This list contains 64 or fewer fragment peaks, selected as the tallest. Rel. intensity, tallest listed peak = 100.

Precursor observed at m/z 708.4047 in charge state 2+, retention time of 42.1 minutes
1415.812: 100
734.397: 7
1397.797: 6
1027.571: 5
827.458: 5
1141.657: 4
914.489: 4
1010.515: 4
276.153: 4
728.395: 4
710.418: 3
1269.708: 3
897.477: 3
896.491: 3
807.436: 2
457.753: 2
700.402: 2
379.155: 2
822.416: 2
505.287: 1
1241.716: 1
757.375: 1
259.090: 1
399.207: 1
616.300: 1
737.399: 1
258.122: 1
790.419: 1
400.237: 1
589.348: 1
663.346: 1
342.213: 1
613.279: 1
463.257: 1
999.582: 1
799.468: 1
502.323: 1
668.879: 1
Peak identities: 276.153 is y2, 457.753 is b8²⁺, 502.323 is y4, 505.287 is b9-H2O²⁺, 589.348 is y5, 728.395 is b6, 799.468 is a7, 827.458 is b7, 896.491 is b8-H2O, 897.477 is b8-NH3, 914.489 is b8, 999.582 is a9, 1027.571 is b9, 1269.708 is b11, 1415.812 is precursor
What it could be:
* SLREEIVSLLEK, 0.99
Mods: none
Calculated mass: 1414.8031 Da
Precursor error: -5.9 ppm
Matched intensity: 74%
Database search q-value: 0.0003
Taxon: Caulobacter vibrioides
Observed mass: 1414.795 Da
Order not fixed by the main ion series: S1-I6

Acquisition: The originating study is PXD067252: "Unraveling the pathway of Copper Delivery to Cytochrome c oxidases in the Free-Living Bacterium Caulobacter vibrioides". Organism: Caulobacter vibrioides NA1000. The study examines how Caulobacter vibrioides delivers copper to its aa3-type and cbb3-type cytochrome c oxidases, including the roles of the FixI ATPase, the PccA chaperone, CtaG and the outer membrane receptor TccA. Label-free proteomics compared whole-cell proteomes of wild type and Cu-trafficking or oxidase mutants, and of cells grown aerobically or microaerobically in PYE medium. Sample details: strain: NA1000; material: whole cells. Protease for the digest: trypsin. The instrument in this experiment was timsTOF Pro.